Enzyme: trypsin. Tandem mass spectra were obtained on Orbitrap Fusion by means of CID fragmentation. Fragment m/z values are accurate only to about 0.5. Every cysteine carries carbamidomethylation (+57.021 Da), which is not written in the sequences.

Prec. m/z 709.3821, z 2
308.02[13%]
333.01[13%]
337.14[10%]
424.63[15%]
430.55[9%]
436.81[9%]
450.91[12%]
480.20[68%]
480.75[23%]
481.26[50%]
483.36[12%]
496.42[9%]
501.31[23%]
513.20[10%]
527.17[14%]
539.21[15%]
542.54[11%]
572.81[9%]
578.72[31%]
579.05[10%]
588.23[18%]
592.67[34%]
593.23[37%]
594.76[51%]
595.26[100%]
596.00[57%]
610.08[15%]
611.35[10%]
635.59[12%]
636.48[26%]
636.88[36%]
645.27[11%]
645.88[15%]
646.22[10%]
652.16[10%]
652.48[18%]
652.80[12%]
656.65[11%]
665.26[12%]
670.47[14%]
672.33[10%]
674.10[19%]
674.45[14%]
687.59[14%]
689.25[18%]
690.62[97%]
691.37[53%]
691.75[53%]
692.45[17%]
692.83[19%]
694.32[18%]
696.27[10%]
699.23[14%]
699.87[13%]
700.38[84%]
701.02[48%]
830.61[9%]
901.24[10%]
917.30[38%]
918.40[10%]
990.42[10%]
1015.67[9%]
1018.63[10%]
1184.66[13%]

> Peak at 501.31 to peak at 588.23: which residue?
The observed gap, 86.92, agrees with the residue mass of serine (S), 87.03.

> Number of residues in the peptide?
14 residues in total.

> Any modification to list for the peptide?
Negative.

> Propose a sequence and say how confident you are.
1. RDGPGPLHSPAVSK	good, 95%

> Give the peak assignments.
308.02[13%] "unassigned"
333.01[13%] "y3"
337.14[10%] "unassigned"
424.63[15%] "unassigned"
430.55[9%] "unassigned"
436.81[9%] "unassigned"
450.91[12%] "unassigned"
480.20[68%] "unassigned"
480.75[23%] "unassigned"
481.26[50%] "unassigned"
483.36[12%] "b5 or y5-H2O"
496.42[9%] "unassigned"
501.31[23%] "y5"
513.20[10%] "unassigned"
527.17[14%] "unassigned"
539.21[15%] "unassigned"
542.54[11%] "unassigned"
572.81[9%] "unassigned"
578.72[31%] "unassigned"
579.05[10%] "unassigned"
588.23[18%] "y6"
592.67[34%] "b12^2"
593.23[37%] "unassigned"
594.76[51%] "unassigned"
595.26[100%] "unassigned"
596.00[57%] "unassigned"
610.08[15%] "unassigned"
611.35[10%] "unassigned"
635.59[12%] "unassigned"
636.48[26%] "unassigned"
636.88[36%] "unassigned"
645.27[11%] "unassigned"
645.88[15%] "unassigned"
646.22[10%] "unassigned"
652.16[10%] "unassigned"
652.48[18%] "unassigned"
652.80[12%] "unassigned"
656.65[11%] "unassigned"
665.26[12%] "unassigned"
670.47[14%] "unassigned"
672.33[10%] "unassigned"
674.10[19%] "unassigned"
674.45[14%] "unassigned"
687.59[14%] "unassigned"
689.25[18%] "unassigned"
690.62[97%] "unassigned"
691.37[53%] "unassigned"
691.75[53%] "unassigned"
692.45[17%] "unassigned"
692.83[19%] "unassigned"
694.32[18%] "unassigned"
696.27[10%] "unassigned"
699.23[14%] "unassigned"
699.87[13%] "unassigned"
700.38[84%] "parent-H2O^2"
701.02[48%] "unassigned"
830.61[9%] "unassigned"
901.24[10%] "unassigned"
917.30[38%] "b9"
918.40[10%] "b9 M+1"
990.42[10%] "unassigned"
1015.67[9%] "unassigned"
1018.63[10%] "unassigned"
1184.66[13%] "b12"

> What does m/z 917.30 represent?
m/z 917.30 is due to b9, that is, the first 9 residues (RDGPGPLHS), charge 1+.

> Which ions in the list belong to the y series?
y3, y5 and y6.

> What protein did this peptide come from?
Eukaryotic translation initiation factor isoform 4G-1 (EIF(ISO)4G1, Q93ZT6), residues 534 to 547; number of other genes with the same peptide: 1.

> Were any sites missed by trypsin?
The peptide has 1, after R1.